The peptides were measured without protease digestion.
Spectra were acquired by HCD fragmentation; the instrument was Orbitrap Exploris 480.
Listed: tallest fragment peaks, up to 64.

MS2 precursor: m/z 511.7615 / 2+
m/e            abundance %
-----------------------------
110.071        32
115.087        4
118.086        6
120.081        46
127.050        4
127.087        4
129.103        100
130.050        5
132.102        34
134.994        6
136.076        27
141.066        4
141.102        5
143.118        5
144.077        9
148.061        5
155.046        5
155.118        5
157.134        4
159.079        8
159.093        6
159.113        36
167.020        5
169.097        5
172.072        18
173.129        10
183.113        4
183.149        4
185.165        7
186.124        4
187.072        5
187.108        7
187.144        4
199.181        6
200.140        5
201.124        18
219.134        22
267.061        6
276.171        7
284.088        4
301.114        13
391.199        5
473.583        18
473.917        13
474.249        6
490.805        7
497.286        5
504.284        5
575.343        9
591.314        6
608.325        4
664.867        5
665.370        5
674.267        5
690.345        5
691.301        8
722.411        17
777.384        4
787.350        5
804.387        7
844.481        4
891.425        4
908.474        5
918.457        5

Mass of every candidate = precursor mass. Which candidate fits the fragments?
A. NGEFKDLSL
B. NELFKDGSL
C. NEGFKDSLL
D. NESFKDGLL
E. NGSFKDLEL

A; NGEFKDLSL. Match counts for b and y ions: 10 for A, 5 for B, 7 for C, 3 for D and 4 for E.

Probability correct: 0.98
Marked peaks:
mz,ion
120.081,immonium F
132.102,y1
144.077,a2
155.046,b2-NH3
172.072,b2
201.124,y2-H2O
219.134,y2
284.088,b3-NH3
301.114,b3
391.199,internal FKD
504.284,internal FKDL
575.343,y5
691.301,b6
722.411,y6
804.387,b7
891.425,b8
908.474,y8